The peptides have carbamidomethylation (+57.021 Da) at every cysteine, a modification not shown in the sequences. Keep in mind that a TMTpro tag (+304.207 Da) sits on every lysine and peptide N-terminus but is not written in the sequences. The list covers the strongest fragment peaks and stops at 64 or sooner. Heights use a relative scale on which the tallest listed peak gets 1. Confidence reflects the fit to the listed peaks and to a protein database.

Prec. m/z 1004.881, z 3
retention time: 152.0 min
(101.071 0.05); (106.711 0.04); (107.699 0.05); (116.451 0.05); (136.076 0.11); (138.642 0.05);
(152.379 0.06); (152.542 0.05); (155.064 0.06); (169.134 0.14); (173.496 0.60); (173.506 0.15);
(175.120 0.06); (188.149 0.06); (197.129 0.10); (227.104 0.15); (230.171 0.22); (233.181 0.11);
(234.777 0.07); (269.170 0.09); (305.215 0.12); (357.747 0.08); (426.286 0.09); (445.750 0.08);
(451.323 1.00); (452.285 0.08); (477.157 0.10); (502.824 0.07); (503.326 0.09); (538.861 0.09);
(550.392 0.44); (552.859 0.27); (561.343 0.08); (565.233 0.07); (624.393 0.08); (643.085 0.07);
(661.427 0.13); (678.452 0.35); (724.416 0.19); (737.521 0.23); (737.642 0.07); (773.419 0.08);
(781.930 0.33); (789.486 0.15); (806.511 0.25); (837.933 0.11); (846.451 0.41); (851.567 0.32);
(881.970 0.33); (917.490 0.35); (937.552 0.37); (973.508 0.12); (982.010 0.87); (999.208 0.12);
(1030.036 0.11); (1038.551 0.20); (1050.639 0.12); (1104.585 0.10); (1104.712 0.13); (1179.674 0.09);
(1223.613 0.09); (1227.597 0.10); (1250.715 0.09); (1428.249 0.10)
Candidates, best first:
1) KNPGVGNGDDEAAELMQQVK: very strong, 99%
PTMs: only the fixed ones
Chemical formula: C110[13C]21H217N29[15N]6O42S
Calculated mass: 3011.6168 Da
Explained intensity: 68%
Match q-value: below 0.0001
Source protein: Microtubule-associated protein RP/EB family member 1 (Mapre1, Q61166)
Taxon: Mus musculus
Order not shown by the fragments: P3-G4, G6-D9
Peak identities: imm Q (101.071), cleaved tag (305.215), b2(2+) (426.286), y1 (451.323), b4(2+) (503.326), y2 (550.392), b5(2+) (552.859), y3-NH3 (661.427), y3 (678.452), b9(2+) (724.416), b1 (737.521), b10-NH3(2+) (773.419), b10(2+) (781.930), y4-NH3 (789.486), y4 (806.511), b11-NH3(2+) (837.933), b11(2+) (846.451), b2 (851.567), b12(2+) (881.970), b13(2+) (917.490), y5 (937.552), b14(2+) (982.010), p-NH3(3+) (999.208), b15-NH3(2+) (1030.036), b15(2+) (1038.551), y6 (1050.639), b5 (1104.712), y7 (1179.674), b18-NH3(2+) (1223.613), y8 (1250.715)

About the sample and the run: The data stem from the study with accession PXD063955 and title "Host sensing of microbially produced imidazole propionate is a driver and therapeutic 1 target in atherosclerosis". This one is from Mus musculus. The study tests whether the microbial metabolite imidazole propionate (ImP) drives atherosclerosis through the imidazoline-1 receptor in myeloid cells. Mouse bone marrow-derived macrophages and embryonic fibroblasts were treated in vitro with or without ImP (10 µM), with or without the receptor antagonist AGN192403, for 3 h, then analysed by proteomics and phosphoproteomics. The protease used was trypsin. Setup: Orbitrap Fusion, HCD.